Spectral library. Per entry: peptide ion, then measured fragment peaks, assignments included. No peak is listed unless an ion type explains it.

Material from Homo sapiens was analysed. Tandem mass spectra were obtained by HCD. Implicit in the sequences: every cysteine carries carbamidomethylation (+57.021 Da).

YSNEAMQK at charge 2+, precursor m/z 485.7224
102.056=2.8 "E immonium"
129.103=8.1 "y1-H2O"
130.087=4.4 "y1-NH3"
136.077=100.0 "Y immonium"
147.114=7.6 "y1"
201.089=1.2 "EA internal"
202.083=1.3 "SN internal"
223.109=23.6 "a2"
226.083=1.4 "NE-H2O internal"
244.095=4.8 "NE internal"
251.103=8.3 "b2"
257.162=4.4 "y2-H2O"
258.146=7.3 "y2-NH3"
260.107=2.6 "MQ internal"
275.172=7.3 "y2"
315.131=7.4 "NEA internal"
402.165=2.9 "SNEA internal"
406.215=9.5 "y3"
477.253=8.9 "y4"
588.284=1.3 "y5-H2O"
606.298=5.1 "y5"
703.311=3.3 "y6-NH3"
720.338=17.8 "y6"
789.351=2.9 "y7-H2O"
790.337=2.9 "y7-NH3"
807.369=24.8 "y7"
Estimated confidence: 99%